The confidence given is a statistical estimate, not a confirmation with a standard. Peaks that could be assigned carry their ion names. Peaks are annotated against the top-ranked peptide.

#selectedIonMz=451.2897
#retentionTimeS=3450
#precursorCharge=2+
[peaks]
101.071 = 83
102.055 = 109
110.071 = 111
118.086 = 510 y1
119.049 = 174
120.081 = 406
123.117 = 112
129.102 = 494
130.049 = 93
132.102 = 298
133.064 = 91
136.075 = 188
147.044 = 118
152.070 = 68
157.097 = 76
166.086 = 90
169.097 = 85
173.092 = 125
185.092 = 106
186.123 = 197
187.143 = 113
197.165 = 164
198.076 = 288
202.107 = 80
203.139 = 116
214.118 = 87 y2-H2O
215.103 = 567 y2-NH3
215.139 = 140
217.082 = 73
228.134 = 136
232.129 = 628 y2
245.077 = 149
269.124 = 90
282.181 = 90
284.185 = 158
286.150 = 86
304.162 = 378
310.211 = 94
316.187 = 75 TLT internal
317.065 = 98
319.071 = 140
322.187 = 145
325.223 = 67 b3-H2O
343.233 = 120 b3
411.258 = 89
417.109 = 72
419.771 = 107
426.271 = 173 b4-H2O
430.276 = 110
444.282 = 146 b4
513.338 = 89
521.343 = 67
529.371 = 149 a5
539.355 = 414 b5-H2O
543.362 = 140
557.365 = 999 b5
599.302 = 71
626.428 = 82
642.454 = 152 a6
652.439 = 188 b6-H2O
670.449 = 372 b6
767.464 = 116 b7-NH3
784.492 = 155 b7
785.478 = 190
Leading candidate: KTLTLINV
Posterior probability: 0.99
Modified residues: none; Chemical formula: C41H76N10O12; Intensity explained: 43%; Bond coverage: 5 of 7; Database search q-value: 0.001; Source protein: DNA-(apurinic or apyrimidinic site) endonuclease 2 (APEX2, Q9UBZ4); Protein positions: 148-155; Observed mass: 900.565 Da; Stretches of unproven order: K1-L3

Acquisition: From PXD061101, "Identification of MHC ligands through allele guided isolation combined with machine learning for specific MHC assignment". Origin (species): Homo sapiens. The study tests how the acetonitrile concentration used to elute MHC class I ligands from C18 cartridges changes which ligands are recovered, including modified peptides and allele-specific ligands. Immunoprecipitated MHC eluates from one cell line lysate were split and eluted with 5%, 20%, 35%, 50% acetonitrile or a sequential mix. The data also support a new MHC class I ligand prediction algorithm. Sample conditions: strain: LP-1; material: cell line MHC class I immunopeptides; extract: 35% acetonitrile C18 elution. Data were acquired on peptides that had not been treated with a protease. Which instrument and fragmentation? Q Exactive and HCD.